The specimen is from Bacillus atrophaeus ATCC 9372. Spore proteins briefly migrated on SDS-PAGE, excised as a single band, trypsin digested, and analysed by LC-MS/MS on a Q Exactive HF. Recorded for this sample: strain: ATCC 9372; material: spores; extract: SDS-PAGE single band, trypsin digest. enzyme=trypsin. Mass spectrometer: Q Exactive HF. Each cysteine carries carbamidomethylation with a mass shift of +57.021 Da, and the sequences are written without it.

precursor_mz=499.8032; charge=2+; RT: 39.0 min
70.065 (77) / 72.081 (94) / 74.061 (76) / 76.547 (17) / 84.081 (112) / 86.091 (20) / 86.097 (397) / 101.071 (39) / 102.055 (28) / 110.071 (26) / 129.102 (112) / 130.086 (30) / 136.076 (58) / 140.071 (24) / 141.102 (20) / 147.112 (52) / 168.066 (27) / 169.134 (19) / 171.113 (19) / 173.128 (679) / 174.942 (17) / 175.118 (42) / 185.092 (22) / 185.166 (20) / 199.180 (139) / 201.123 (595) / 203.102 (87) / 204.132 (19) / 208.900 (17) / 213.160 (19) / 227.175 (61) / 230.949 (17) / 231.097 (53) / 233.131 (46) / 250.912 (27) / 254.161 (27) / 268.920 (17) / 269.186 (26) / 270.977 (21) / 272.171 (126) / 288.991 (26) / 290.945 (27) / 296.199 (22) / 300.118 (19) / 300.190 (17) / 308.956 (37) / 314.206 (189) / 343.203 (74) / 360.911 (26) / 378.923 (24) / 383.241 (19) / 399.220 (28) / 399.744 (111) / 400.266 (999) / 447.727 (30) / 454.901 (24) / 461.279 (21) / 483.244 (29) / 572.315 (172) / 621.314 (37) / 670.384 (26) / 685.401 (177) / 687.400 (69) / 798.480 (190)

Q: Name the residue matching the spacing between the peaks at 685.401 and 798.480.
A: The observed gap, 113.079, agrees with the residue mass of leucine or isoleucine (L/I), 113.084.

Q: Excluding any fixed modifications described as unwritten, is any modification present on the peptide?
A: No, there is none to report.

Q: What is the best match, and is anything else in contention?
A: TVIIGDPRK (confidence 99%)

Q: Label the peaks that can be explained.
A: 147.112 y(1) | 400.266 y(3) | 572.315 y(5) | 685.401 y(6) | 343.203 y(6)++ | 798.480 y(7) | 399.744 y(7)++ | 201.123 b(2) | 314.206 b(3) | 129.102 y(1)-H2O | 130.086 y(1)-NH3 | 383.241 y(3)-NH3 | 296.199 b(3)-H2O | 74.061 a(1) | 173.128 a(2) | 171.113 IG internal | 185.166 VI-CO internal | 199.180 II-CO internal | 213.160 VI internal | 227.175 II internal | 254.161 PR internal | 399.220 IIGD internal | 70.065 imm(P) | 72.081 imm(V) | 84.081 imm(K-NH3) | 86.097 imm(L/I)